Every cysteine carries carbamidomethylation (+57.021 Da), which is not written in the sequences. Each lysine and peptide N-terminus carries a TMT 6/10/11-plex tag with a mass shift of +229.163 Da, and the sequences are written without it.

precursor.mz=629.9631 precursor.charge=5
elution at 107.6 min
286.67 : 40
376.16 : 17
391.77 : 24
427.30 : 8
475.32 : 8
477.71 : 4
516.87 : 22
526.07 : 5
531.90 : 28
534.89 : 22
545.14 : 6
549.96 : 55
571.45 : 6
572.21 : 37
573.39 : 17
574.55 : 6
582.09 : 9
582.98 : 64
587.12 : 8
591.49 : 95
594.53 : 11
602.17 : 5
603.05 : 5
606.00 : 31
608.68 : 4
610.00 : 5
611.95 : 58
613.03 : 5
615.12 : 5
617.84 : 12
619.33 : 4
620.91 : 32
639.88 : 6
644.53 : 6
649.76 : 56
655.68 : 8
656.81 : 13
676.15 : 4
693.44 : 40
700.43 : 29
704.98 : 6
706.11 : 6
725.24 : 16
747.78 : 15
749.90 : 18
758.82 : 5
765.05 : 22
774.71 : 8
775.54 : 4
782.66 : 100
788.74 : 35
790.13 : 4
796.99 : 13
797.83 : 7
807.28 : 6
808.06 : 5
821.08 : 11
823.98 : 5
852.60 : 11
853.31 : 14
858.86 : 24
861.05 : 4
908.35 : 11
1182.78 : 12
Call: ECPPGRPDVLVVVVSMLNTAPLPVK [almost certain]
Modified residues: only the fixed ones
Elemental formula: C136[13C]8H243N33[15N]2O38S2
Calculated monoisotopic mass: 3144.7809 Da
Intensity explained: 42%
Protein: ADP-ribosylation factor-binding protein GGA3 (Gga3, Q8BMI3)
Protein positions: 611-635
Organism: Mus musculus
Order taken from the database: E1-V9, L10-V11, P21-L22
Assignments: 286.67 [y3²⁺]; 376.16 [y1]; 391.77 [y5²⁺]; 427.30 [y6²⁺]; 475.32 [y2]; 477.71 [y7²⁺]; 534.89 [y8²⁺]; 572.21 [y3]; 573.39 [y3 13C]; 591.49 [y9²⁺]; 619.33 [b9²⁺]; 656.81 [y10²⁺]; 700.43 [y11²⁺]; 725.24 [b11²⁺]; 749.90 [y12²⁺]; 774.71 [b12²⁺]; 782.66 [y5]; 853.31 [y6]; 908.35 [b6-H2O or b15-H2O²⁺]; 1182.78 [b20²⁺]

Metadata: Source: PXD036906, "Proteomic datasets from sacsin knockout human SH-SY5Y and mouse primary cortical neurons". Taxonomy: Mus musculus. Proteins were cut into peptides with trypsin. Ion dissociation was performed by CID. Fragment masses are of low resolution, good to about 0.5 m/z.